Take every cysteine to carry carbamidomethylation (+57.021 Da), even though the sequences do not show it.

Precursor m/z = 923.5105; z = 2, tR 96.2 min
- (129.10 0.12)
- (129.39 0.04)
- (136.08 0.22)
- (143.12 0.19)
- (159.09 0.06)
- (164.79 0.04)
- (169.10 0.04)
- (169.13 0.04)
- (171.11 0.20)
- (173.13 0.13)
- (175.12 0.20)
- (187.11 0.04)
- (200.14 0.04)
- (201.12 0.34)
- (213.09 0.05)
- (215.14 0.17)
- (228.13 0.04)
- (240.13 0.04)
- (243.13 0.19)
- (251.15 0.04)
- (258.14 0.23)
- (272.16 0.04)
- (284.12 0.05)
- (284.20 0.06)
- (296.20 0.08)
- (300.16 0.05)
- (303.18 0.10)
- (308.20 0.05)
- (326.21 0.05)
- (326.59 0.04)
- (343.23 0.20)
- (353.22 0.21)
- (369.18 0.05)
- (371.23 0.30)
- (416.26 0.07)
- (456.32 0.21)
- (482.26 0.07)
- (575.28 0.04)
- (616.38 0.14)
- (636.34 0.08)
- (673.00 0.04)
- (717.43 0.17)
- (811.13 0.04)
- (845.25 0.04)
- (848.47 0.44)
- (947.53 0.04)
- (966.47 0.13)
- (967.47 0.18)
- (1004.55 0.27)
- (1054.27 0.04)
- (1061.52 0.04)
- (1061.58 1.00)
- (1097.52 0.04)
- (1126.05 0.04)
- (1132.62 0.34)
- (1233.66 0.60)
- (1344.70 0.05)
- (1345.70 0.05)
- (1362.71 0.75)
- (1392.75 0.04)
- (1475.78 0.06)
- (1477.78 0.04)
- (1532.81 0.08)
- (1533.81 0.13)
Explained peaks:
* 143.12 = internal-LG-CO
* 171.11 = internal-LG
* 173.13 = a(2)
* 175.12 = y(1)
* 201.12 = b(2)
* 215.14 = internal-IE-CO
* 240.13 = internal-SLG-H2O
* 243.13 = internal-IE
* 258.14 = internal-SLG
* 284.20 = internal-LGI
* 296.20 = b(3)-H2O
* 300.16 = internal-GIE
* 303.18 = y(2)
* 343.23 = a(4)
* 353.22 = b(4)-H2O
* 371.23 = b(4)
* 416.26 = y(3)
* 616.38 = y(5)
* 717.43 = y(6)
* 848.47 = y(7)
* 947.53 = y(8)
* 1004.55 = y(9)
* 1061.58 = y(10)
* 1132.62 = y(11)
* 1233.66 = y(12)
* 1344.70 = y(13)-H2O
* 1345.70 = y(13)-H2O iso1
* 1362.71 = y(13)
* 1475.78 = y(14)
* 1532.81 = y(15)
* 1533.81 = y(15) iso1
Putative peptide: LSLGIETAGGVMTSLIQR, probability 99%
Precursor mass error: +1.9 ppm
Backbone bonds with an ion: 15 of 17
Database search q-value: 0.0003
Peptide ends: one end was not made by the enzyme
Order not fixed by the main ion series: L1-S2, S14-L15

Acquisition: Proteins were digested with trypsin. The mass spectrometer used for acquisition was Q Exactive.